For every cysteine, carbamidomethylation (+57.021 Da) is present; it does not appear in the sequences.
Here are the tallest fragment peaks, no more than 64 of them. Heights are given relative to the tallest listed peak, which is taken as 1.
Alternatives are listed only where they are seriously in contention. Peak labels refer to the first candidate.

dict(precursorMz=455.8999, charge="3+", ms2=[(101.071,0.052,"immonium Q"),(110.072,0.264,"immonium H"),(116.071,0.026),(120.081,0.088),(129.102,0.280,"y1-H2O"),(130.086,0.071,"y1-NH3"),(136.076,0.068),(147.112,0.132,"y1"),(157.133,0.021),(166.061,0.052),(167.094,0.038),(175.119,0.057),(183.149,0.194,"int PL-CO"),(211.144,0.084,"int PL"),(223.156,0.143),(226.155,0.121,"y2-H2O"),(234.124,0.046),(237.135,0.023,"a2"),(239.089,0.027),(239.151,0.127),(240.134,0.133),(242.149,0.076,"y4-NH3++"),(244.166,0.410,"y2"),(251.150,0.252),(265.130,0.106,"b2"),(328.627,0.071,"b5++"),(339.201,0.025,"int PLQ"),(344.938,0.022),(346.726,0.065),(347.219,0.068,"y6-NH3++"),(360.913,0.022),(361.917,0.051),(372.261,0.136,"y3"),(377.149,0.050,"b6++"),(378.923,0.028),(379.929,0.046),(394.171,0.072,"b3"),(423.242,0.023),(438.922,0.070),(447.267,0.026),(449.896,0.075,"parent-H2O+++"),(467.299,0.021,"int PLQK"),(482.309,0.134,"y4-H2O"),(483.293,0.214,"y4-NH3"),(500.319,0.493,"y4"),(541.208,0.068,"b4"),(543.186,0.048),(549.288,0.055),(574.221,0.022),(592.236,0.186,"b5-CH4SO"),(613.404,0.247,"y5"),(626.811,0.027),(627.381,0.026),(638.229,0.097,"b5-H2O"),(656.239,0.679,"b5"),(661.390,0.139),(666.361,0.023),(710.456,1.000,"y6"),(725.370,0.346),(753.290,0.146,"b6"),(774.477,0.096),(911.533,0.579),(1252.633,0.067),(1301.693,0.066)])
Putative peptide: [Formyl]-VHEM[Oxidation]DPLQKPK
Probability correct: 0.90
Mods: formylation on the N-terminus and oxidation on M4
Chemical formula: C59H96N16O19S
Mass error: +1.5 ppm
Matched intensity: 66%
Bond coverage: 9 of 10
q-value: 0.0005
Precursor neutral mass: 1364.678 Da
Order taken from the database: V1-H2

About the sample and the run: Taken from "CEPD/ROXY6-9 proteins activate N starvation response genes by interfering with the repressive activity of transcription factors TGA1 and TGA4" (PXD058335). The sample under study is from Arabidopsis thaliana. Recorded for this sample: strain: Col-0; material: root; treatment: biotin 150 µM, 1 h; extract: streptavidin pull-down of biotinylated proteins. Proteins were proteolysed with trypsin. The instrument was Q Exactive HF. The peak lists were processed by MaxQuant, which moves fragments of known charge to their 1+ m/z.